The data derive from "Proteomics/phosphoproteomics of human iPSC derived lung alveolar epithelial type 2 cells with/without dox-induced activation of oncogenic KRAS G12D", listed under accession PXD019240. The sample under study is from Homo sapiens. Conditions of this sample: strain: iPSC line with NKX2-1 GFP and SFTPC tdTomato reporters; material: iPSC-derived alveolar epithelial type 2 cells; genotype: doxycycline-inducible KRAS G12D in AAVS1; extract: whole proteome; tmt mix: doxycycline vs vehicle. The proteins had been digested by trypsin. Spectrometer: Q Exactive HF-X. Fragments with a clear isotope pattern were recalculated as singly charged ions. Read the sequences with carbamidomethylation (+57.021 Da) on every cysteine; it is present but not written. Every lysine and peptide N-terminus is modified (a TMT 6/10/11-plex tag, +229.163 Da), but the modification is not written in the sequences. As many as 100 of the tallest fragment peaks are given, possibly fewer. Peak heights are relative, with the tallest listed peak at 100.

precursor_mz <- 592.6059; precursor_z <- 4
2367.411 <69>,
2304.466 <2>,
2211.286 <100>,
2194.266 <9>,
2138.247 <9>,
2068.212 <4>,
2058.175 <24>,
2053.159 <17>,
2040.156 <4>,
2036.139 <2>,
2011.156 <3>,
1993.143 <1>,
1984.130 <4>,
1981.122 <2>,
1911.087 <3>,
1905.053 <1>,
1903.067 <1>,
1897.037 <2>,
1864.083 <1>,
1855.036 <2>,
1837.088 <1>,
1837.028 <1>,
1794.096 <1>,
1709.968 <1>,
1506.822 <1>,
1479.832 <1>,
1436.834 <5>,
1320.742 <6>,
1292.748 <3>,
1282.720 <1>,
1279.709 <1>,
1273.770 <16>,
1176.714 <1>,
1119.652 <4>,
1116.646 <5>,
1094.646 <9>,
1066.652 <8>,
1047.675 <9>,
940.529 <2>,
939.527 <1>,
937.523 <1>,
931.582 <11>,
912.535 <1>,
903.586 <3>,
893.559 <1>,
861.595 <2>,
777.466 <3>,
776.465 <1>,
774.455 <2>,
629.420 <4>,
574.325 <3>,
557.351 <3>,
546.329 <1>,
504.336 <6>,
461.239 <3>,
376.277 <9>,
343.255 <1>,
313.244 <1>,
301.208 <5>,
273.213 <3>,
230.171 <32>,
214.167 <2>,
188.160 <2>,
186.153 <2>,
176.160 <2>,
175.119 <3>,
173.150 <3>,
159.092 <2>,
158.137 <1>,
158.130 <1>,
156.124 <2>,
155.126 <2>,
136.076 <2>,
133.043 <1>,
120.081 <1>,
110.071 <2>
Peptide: ACLKYPEWKQK
Est. probability: 99%
Molecular formula: C99[13C]16H183N21[15N]4O25S; Precursor mass error: -0.5 ppm; Explained intensity: 46%; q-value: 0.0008; Protein match: START domain-containing protein 10 (STARD10, Q9Y365); Taxon: Homo sapiens; Order not shown by the fragments: none
Assigned peaks: 133.043 [immonium C(cam)] | 136.076 [immonium Y] | 159.092 [immonium W] | 230.171 [tag ion] | 273.213 [a1] | 301.208 [b1] | 376.277 [y1] | 461.239 [b2] | 504.336 [y2] | 546.329 [a3] | 574.325 [b3] | 861.595 [y3] | 903.586 [a4] | 931.582 [b4] | 1047.675 [y4] | 1066.652 [a5] | 1094.646 [b5] | 1176.714 [y5] | 1273.770 [y6] | 1292.748 [a7] | 1320.742 [b7] | 1436.834 [y7] | 1506.822 [b8] | 1794.096 [y8] | 1864.083 [b9] | 2367.411 [prec]